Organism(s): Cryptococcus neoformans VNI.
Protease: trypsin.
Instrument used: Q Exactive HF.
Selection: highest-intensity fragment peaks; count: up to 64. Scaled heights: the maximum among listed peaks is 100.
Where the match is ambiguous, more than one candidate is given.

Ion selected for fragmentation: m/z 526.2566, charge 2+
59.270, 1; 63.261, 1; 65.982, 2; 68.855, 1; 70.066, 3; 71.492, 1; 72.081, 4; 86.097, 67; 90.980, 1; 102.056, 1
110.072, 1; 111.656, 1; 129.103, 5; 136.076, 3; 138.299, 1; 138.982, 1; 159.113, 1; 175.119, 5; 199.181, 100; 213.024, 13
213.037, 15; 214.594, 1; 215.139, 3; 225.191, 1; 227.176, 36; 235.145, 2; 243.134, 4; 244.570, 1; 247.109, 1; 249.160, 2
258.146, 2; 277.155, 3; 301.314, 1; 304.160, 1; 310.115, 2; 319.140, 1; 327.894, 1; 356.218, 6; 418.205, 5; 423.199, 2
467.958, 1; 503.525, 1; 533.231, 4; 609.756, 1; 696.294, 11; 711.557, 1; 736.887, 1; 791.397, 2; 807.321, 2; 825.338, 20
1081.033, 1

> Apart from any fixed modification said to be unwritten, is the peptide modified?
Nope.

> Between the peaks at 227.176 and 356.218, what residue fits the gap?
Gap of 129.042 observed, consistent with residue mass 129.043 for glutamate (E).

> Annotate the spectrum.
86.097 is immonium L/I, 102.056 is immonium E, 136.076 is immonium Y, 175.119 is y1, 199.181 is a2, 215.139 is internal IE-CO, 227.176 is b2, 243.134 is internal IE, 304.160 is y2, 356.218 is b3, 418.205 is y3, 533.231 is y4, 696.294 is y5, 807.321 is y6-H2O, 825.338 is y6

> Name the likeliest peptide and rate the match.
1. LIEYDNER - 0.99

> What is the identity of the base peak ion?
Ion a2 is the peak at m/z 199.181: the first 2 residues (LI), charge 1+, minus CO.